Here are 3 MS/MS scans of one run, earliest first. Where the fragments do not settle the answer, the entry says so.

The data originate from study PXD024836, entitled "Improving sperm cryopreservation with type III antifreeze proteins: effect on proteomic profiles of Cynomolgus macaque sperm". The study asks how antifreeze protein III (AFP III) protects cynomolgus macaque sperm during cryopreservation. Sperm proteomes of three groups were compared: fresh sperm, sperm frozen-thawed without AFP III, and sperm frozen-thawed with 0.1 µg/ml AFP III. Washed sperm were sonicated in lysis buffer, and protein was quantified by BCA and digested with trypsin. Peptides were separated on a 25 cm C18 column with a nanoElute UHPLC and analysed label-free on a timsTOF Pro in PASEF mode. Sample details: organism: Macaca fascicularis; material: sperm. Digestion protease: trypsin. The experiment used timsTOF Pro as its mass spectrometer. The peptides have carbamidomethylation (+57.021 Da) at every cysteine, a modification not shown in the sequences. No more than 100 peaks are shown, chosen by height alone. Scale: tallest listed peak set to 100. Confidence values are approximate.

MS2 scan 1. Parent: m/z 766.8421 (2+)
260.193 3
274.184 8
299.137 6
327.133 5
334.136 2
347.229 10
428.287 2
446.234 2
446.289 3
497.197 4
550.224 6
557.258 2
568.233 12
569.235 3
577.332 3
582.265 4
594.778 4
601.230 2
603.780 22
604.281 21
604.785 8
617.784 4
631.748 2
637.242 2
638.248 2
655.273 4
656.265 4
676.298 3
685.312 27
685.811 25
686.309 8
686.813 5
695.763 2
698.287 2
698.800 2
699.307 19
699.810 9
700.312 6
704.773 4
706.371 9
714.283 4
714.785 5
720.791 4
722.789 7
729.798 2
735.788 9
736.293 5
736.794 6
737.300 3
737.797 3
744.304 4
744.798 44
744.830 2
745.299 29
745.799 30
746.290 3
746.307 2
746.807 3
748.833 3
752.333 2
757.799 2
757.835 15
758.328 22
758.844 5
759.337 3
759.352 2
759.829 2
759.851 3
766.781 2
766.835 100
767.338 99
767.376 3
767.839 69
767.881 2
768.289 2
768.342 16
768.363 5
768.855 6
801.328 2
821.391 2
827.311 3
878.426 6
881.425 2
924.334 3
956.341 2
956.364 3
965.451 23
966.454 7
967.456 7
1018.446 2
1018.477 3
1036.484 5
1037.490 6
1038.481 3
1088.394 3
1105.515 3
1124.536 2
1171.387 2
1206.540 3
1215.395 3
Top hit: YYTS(-h2o)ASGDEMVSLK
Estimated confidence: 70%
Also possible: YYT(-h2o)SASGDEMVSLK 20%
The fragments leave the site open.
Neutral mass: 1531.670 Da
What each peak is for the leading candidate: y2 at 260.193, a2 at 299.137, b2 at 327.133, int. YTS(-h2o) at 334.136, y3 at 347.229, y4-18 at 428.287, y4 at 446.289, b4 at 497.197, b5-18 at 550.224, b5 at 568.233, b5 13C at 569.235, y5 at 577.332, y12-18^2 at 594.778, y12^2 at 603.780, y12^2 13C at 604.281, y12^2 13C2 at 604.785, b6 at 655.273, y13-18^2 at 676.298, y13^2 at 685.312, y13^2 13C at 685.811, y13^2 13C2 at 686.309, y13^2 13C3 at 686.813, y6 at 706.371, parent-18^2 at 757.835, parent-17^2 at 758.328, y7 at 821.391, b8 at 827.311, y8 at 878.426, b9 at 956.364, y9 at 965.451, y9 13C at 966.454, y9 13C2 at 967.456, y10-18 at 1018.477, y10 at 1036.484, y10 13C at 1037.490, y11 at 1105.515, y12 at 1206.540

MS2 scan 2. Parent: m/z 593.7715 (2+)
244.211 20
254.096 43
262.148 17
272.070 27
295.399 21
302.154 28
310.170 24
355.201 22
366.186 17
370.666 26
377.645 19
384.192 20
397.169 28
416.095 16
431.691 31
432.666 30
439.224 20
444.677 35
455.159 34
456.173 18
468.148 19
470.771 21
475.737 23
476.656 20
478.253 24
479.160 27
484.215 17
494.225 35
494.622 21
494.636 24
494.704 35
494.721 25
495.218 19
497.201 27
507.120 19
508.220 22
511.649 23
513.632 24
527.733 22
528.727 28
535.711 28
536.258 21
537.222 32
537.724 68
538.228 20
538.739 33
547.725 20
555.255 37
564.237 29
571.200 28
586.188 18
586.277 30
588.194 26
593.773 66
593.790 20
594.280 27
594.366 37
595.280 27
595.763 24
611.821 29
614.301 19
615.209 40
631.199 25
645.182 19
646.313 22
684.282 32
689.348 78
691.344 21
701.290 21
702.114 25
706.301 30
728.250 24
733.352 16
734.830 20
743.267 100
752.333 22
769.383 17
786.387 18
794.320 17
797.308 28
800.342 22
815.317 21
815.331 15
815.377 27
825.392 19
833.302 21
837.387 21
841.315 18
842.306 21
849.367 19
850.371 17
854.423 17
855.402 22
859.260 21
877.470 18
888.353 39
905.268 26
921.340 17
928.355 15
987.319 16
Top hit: LSHCWMQPK
Estimated confidence: 35%
Neutral mass: 1185.528 Da
What each peak is: y3-17 at 355.201, y8-17^2 at 528.727, b5 at 684.282, y5 at 689.348, b6-18 at 797.308, b6 at 815.331, y6 at 849.367, y6 13C at 850.371

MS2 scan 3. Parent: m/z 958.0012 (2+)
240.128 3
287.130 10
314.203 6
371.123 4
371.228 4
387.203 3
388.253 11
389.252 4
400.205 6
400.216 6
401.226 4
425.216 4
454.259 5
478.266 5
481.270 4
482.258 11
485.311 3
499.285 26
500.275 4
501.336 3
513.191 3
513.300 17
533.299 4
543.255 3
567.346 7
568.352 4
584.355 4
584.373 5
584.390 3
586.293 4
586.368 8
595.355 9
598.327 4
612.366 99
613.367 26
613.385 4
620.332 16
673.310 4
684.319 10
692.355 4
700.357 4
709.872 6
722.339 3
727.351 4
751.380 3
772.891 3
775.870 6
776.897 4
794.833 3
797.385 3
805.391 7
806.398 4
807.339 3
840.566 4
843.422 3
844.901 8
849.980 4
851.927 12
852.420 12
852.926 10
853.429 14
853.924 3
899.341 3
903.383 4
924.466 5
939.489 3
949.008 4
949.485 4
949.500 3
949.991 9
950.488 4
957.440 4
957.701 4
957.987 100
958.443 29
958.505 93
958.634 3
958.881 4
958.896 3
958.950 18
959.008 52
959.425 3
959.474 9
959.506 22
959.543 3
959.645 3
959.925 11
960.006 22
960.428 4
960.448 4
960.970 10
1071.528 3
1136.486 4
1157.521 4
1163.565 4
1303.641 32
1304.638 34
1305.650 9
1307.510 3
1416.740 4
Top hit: LVTGQIPTEEQVSWLSK
Estimated confidence: 99%
Cleavages seen: 8 of 16
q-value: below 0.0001
Neutral mass: 1913.988 Da
Specificity: one end was not made by the enzyme
What each peak is: int. TGQ at 287.130, b3 at 314.203, b4 at 371.228, int. TGQI at 400.216, b5-18 at 481.270, b5-17 at 482.258, b5 at 499.285, y4 at 533.299, a6 at 584.373, b6 at 612.366, b6 13C at 613.367, y5 at 620.332, y12-17^2 at 700.357, y13^2 at 772.891, y15-17^2 at 843.422, y15^2 at 851.927, b9 at 939.489, parent-18^2 at 949.008, parent-17^2 at 949.485, parent-17^2 13C at 949.991, parent-17^2 13C2 at 950.488, y11 at 1303.641, y11 13C at 1304.638, y11 13C2 at 1305.650, y12 at 1416.740